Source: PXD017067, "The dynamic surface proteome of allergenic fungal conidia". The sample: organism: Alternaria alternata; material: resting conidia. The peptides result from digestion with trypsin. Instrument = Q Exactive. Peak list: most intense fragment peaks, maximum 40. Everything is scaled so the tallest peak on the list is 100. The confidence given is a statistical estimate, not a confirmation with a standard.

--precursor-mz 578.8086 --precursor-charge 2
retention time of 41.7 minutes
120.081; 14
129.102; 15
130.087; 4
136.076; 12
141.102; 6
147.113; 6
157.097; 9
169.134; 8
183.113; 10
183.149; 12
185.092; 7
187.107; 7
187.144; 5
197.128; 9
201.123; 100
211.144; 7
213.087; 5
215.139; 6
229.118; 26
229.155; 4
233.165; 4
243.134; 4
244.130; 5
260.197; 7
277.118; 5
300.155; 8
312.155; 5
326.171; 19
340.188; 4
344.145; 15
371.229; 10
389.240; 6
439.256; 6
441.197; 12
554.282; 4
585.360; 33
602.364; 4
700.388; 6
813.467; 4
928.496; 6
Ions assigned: 147.113 (y1 +K) | 260.197 (y2 +L) | 389.240 (y3 +E) | 585.360 (y5 +PV) | 700.388 (y6 +D) | 813.467 (y7 +I) | 928.496 (y8 +D) | 229.118 (b2 +DL) | 344.145 (b3 +D) | 129.102 (y1-H2O) | 130.087 (y1-NH3) | 371.229 (y3-H2O) | 201.123 (a2) | 169.134 (int(PV-CO)) | 185.092 (int(DP-CO)) | 197.128 (int(PV)) | 213.087 (int(DP)) | 215.139 (int(EL-CO)) | 243.134 (int(EL)) | 312.155 (int(DPV)) | 326.171 (int(IDP)) | 439.256 (int(PVEL)) | 441.197 (int(DIDP))
Peptide call: DLDIDPVELK
Confidence: secure
Precursor error: +0.3 ppm
Bonds covered: 7 of 9
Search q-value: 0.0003
Measured neutral mass: 1155.603 Da